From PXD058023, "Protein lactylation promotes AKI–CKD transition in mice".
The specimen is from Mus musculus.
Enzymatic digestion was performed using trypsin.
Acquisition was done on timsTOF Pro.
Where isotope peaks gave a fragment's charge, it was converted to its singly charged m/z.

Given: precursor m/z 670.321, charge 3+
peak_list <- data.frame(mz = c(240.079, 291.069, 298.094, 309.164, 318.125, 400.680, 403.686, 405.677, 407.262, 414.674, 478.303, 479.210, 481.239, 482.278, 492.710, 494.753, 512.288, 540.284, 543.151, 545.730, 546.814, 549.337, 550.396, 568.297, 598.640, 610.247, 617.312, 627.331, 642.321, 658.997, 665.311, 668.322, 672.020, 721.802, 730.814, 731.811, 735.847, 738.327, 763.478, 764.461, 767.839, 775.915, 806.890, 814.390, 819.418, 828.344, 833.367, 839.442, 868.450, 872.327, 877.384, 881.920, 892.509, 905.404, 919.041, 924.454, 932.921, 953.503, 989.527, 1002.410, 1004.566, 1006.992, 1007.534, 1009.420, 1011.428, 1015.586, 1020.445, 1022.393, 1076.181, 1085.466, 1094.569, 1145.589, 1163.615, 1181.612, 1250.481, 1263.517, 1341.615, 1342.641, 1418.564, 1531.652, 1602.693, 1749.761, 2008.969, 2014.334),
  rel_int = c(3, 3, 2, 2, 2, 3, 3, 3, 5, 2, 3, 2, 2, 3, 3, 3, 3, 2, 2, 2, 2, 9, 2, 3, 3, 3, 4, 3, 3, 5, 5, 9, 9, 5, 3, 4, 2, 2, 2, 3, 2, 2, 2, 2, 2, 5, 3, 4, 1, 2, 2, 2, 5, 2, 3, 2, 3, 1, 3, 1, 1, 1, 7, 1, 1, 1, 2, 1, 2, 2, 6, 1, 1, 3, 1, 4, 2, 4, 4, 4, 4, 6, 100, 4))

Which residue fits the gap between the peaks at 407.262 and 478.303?
The two peaks differ by 71.041; this matches alanine (A), residue mass 71.037.

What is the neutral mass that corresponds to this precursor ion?
From (m/z − 1.00728) × 3 we get 2007.941 Da.

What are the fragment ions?
y3 +FLK 407.26 | y4 +A 478.30 | y5 +A 549.34 | y6 +K[hydroxyisobutyryl] 763.48 | y7 +E 892.51 | y8 +D 1007.53 | y9 +S 1094.57 | y10 +S 1181.61 | y11 +C[Carbamidomethyl] 1341.62 | y14++ +IGT 806.89 | b2 +C[Carbamidomethyl]H 298.09 | b6 668.32 | b7 +C[Carbamidomethyl] 828.34 | b7++ 414.67 | b9 +SS 1002.41 | b12++ +DEK[hydroxyisobutyryl] 730.81 | b13 +A 1531.65 | b14 +A 1602.69 | b15 +F 1749.76 | y8-H2O 989.53 | y10-H2O 1163.62 | b7-H2O++ 405.68 | b9-H2O++ 492.71 | b12-H2O++ 721.80

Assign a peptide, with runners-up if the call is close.
C[Carbamidomethyl]HVIGTC[Carbamidomethyl]SSDEK[hydroxyisobutyryl]AAFLK
Confidence: probable

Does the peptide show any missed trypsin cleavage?
None present.

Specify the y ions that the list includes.
y3, y4, y5, y6, y7, y8, y9, y10, y11 and y14.

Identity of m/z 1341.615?
For m/z 1341.615, the assignment is y11: the last 11 residues (CSSDEKAAFLK), charge 1+.